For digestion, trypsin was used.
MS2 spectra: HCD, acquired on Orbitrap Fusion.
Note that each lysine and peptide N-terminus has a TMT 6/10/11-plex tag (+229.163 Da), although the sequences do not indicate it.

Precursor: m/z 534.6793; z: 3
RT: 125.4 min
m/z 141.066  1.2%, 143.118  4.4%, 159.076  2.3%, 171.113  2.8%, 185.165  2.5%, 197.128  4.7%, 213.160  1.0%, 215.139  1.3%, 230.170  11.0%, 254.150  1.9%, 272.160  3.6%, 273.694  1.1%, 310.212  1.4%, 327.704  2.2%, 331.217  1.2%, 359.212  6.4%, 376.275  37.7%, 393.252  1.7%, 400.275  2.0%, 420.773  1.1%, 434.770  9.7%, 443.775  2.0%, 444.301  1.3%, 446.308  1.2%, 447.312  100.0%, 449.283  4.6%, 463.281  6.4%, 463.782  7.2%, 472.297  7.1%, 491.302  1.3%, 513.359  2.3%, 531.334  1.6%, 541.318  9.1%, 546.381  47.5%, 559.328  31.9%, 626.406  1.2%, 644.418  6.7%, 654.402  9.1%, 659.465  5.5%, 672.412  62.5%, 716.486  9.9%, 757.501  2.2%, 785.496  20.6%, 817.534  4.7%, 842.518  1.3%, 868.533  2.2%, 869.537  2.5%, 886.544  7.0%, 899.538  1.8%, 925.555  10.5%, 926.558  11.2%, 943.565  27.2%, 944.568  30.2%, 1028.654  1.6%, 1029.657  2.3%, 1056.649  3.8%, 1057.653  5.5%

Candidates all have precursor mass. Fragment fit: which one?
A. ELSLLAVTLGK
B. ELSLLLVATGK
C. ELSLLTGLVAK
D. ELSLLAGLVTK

C, ELSLLTGLVAK.

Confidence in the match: very high, 99%
Annotated peaks: internal TG-H2O at 141.066, internal GL-CO at 143.118, internal TG at 159.076, internal GL at 171.113, internal LV-CO at 185.165, internal LT-H2O at 197.128, internal LV at 213.160, internal LT at 215.139, intact tag at 230.170, internal LTG-H2O at 254.150, internal LTG at 272.160, y3++ at 273.694, a1 at 331.217, b1 at 359.212, y1 at 376.275, a2 at 444.301, y2 at 447.312, b2 at 472.297, a3 at 531.334, b3-H2O at 541.318, y3 at 546.381, b3 at 559.328, a4 at 644.418, b4-H2O at 654.402, y4 at 659.465, b4 at 672.412, y5 at 716.486, a5 at 757.501, b5 at 785.496, y6 at 817.534, b6-H2O at 868.533, b6 at 886.544, b7-H2O at 925.555, b7-H2O isotope at 926.558, b7 at 943.565, b7 isotope at 944.568, a8 at 1028.654, b8 at 1056.649